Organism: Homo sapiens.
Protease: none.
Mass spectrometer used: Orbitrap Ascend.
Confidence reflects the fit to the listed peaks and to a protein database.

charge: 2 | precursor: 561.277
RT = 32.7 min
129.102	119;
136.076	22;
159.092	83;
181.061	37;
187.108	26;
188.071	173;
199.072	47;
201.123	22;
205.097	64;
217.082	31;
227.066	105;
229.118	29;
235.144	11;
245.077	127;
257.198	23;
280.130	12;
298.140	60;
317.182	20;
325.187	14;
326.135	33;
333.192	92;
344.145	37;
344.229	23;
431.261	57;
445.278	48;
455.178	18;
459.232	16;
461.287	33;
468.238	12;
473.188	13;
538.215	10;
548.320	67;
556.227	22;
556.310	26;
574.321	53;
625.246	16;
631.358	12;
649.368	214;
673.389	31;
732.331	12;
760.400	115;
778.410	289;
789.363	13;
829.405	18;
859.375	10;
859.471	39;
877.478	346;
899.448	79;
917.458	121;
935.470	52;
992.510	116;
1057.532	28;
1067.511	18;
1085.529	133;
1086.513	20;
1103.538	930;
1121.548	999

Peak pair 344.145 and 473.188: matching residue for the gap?
The gap comes to 129.043. The residue that fits is glutamate (E), residue mass 129.043.

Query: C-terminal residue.
W (tryptophan).

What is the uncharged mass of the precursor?
Neutral mass: 1120.539 Da; formula: (m/z − 1.00728) × 2.

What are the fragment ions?
205.097 y1 +W; 333.192 y2 +K; 461.287 y3 +K; 548.320 y4 +S; 649.368 y5 +T; 325.187 y5^2; 778.410 y6 +E; 877.478 y7 +V; 992.510 y8 +D; 245.077 b2 +ED; 344.145 b3 +V; 473.188 b4 +E; 789.363 b7 +TSK; 917.458 b8 +K; 459.232 b8^2; 631.358 y5-H2O; 760.400 y6-H2O; 859.471 y7-H2O; 227.066 b2-H2O; 326.135 b3-H2O; 455.178 b4-H2O; 556.227 b5-H2O; 899.448 b8-H2O; 217.082 a2; 1121.548 p; 201.123 internal VE-CO; 229.118 internal VE; 257.198 internal KK; 317.182 internal TSK; 344.229 internal SKK; 445.278 internal TSKK; 159.092 imm(W)

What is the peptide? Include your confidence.
EDVETSKKW
Assignment confidence: confident, 99%

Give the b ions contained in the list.
b2, b3, b4, b7 and b8.

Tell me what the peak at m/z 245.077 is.
m/z 245.077 represents b2, namely the first 2 residues (ED), charge 1+.

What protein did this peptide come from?
Endothelial differentiation-related factor 1 (EDF1, O60869), residues 36 to 44.

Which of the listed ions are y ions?
y1, y2, y3, y4, y5, y6, y7 and y8.